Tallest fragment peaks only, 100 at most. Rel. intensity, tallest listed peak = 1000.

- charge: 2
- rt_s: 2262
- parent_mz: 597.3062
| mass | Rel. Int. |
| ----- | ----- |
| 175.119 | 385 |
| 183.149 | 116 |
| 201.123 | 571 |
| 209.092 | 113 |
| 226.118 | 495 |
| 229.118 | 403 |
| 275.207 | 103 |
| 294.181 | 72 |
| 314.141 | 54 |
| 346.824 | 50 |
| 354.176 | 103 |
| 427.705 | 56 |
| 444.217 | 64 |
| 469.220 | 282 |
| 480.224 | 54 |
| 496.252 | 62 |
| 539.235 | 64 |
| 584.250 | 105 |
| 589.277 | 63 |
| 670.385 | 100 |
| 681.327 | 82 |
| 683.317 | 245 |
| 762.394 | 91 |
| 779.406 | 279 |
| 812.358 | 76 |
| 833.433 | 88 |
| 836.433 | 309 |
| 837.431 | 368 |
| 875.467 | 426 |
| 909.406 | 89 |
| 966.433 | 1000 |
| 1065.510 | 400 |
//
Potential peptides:
- KVGPEVDMYR | high
Mods: none; Molecular formula: C52H84N14O16S; Calculated mass: 1192.5910 Da; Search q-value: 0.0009; Protein's organism: Salmo salar; Residues the ladder does not order: M8-Y9
Peak labels: 175.119 [y1+] | 469.220 [y3+] | 584.250 [y4+] | 683.317 [y5+] | 812.358 [y6+] | 909.406 [y7+] | 966.433 [y8+] | 1065.510 [y9+]

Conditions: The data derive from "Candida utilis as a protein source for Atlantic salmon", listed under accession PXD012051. Organism: Salmo salar. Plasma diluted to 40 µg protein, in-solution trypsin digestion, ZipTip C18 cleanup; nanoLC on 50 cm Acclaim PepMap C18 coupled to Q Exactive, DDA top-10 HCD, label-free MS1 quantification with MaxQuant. The sample: material: blood plasma. Enzymatic digestion was performed using trypsin. Mass spectrometer: Q Exactive.